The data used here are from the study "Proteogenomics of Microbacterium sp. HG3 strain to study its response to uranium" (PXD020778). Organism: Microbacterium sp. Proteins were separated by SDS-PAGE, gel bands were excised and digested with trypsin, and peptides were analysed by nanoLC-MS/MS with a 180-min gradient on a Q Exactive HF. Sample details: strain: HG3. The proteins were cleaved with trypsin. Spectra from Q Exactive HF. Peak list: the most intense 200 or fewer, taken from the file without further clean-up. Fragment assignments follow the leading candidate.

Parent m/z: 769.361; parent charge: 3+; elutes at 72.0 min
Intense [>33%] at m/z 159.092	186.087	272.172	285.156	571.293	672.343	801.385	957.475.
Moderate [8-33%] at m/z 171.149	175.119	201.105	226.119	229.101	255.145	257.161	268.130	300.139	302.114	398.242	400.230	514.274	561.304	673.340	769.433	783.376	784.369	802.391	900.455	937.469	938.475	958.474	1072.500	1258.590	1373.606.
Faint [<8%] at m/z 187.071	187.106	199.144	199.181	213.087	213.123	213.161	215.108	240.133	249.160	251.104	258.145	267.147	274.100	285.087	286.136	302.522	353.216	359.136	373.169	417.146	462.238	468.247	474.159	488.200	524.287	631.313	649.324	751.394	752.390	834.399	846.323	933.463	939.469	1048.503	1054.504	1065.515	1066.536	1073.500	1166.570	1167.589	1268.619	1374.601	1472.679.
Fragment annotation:
159.092 immonium W
175.119 y1
186.087 b2
187.071 internal GE
213.161 internal VL
226.119 internal QP
251.104 internal YS
255.145 y2-NH3
257.161 a3
267.147 b3-H2O
268.130 b3-NH3
272.172 y2
285.156 b3
302.114 internal DW
359.136 internal WDG
373.169 internal SGEV
398.242 b4
400.230 y3
474.159 internal DWDG
514.274 y4
561.304 b5
571.293 y5
631.313 b6-NH3
672.343 y6
673.340 y6 isotope
783.376 y7-H2O
801.385 y7
802.391 y7 isotope
834.399 b8
900.455 y8
933.463 b9
957.475 y9
958.474 y9 isotope
1048.503 b10
1072.500 y10
1073.500 y10 isotope
1258.590 y11
1373.606 y12
1374.601 y12 isotope
1472.679 y13
Best hit: NAVLYSGEVDWDGVETGNQPR (0.99)
Modified residues: none; Formula: C99H148N28O36; Theoretical neutral mass: 2305.0611 Da; Cleavages seen: 17 of 20; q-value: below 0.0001; Precursor neutral mass: 2305.061 Da; Order not fixed by the main ion series: N1-A2, S6-E8